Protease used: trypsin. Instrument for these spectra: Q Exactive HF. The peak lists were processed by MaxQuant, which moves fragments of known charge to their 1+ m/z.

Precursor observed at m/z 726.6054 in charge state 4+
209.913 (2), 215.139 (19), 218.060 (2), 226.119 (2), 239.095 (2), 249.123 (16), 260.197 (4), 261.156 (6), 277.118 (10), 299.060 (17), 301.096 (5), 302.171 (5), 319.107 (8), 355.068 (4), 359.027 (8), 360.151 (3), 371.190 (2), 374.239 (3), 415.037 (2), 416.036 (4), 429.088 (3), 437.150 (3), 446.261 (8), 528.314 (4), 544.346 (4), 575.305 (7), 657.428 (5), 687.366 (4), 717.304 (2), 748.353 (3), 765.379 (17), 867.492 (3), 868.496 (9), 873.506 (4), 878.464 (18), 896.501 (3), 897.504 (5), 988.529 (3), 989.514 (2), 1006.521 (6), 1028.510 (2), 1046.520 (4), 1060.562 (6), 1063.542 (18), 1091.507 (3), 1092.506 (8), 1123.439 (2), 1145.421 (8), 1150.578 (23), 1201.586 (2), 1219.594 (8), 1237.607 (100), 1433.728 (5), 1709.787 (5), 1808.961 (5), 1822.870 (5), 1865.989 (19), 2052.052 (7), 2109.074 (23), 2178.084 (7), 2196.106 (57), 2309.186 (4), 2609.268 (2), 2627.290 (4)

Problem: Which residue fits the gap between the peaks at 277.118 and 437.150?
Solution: The match is cysteine (C) with carbamidomethylation: gap 160.032, residue mass 160.031.

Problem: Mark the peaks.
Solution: {"261.156": "y2", "374.239": "y3", "544.346": "y5", "657.428": "y6", "873.506": "y8", "988.529": "y9", "1808.961": "y16", "1865.989": "y17", "2052.052": "y19", "2109.074": "y20", "2196.106": "y21", "2309.186": "y22", "2627.290": "y25", "277.118": "b2", "437.150": "b3", "989.514": "y18-NH3 2+", "1046.520": "y20-NH3 2+", "2178.084": "y21-H2O", "2609.268": "y25-H2O", "249.123": "a2", "301.096": "int C(cam)GT-H2O", "302.171": "int TIS", "319.107": "int C(cam)GT"}

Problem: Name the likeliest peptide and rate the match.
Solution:
  FEC(cam)GTISGGEGPLRPGHYDTDIGILNK 0.99

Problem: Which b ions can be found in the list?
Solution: b2 and b3.

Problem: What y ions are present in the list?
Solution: y2, y3, y5, y6, y8, y9, y16, y17, y19, y20, y21, y22 and y25.

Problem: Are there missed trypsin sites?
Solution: There are none.

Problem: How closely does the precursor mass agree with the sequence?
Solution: Calculated m/z 726.6053 implies an error of +0.2 ppm.